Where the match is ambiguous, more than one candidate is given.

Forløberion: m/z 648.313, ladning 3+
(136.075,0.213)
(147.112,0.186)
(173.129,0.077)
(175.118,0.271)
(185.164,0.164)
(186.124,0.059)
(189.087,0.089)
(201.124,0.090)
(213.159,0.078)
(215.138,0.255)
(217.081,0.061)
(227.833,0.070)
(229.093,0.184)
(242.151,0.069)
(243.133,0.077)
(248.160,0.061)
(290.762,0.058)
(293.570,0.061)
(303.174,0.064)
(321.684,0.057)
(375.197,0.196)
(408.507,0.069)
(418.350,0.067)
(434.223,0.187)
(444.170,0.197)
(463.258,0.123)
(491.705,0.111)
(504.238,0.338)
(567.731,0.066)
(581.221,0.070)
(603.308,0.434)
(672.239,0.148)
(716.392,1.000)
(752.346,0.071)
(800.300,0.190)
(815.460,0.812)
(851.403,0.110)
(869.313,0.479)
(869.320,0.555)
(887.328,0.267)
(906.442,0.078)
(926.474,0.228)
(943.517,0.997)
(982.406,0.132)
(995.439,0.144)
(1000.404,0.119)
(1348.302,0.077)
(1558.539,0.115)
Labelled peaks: 175.12 y1 +R, 375.20 y3 +AE, 504.24 y4 +E, 603.31 y5 +V, 716.39 y6 +I, 815.46 y7 +V, 943.52 y8 +Q, 672.24 b6, 800.30 b7 +Q, 887.33 b8 +S, 444.17 b8^2, 1000.40 b9 +I, 463.26 y8-H2O^2, 869.32 b8-H2O, 982.41 b9-H2O, 491.71 b9-H2O^2, 173.13 int(SI-CO), 185.16 int(VI-CO), 189.09 int(SE-CO), 201.12 int(SI), 213.16 int(VI), 217.08 int(SE), 242.15 int(IQ)
Top hit: M[Oxidation]GHNSEQSIQVIVEAER (prob. 95%)
Elemental formula: C79H131N25O30S | Theoretical neutral mass: 1941.9214 Da | Matched intensity: 68% | Backbone bonds with an ion: 10 of 16 | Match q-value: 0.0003 | Precursor neutral mass: 1941.917 Da

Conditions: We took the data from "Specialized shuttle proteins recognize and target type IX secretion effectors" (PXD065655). The sample was prepared from Flavobacterium johnsoniae. Recorded for this sample: strain: CJ1827 (streptomycin-resistant derivative of ATCC 17061); material: cell lysate; medium: Casitone Yeast Extract (CYE); extract: anti-GFP co-immunoprecipitation after DSSO cross-linking. The digestion used trypsin. Run on Q Exactive Plus. Fragment m/z values are singly charged equivalents where a charge could be assigned, and as recorded otherwise.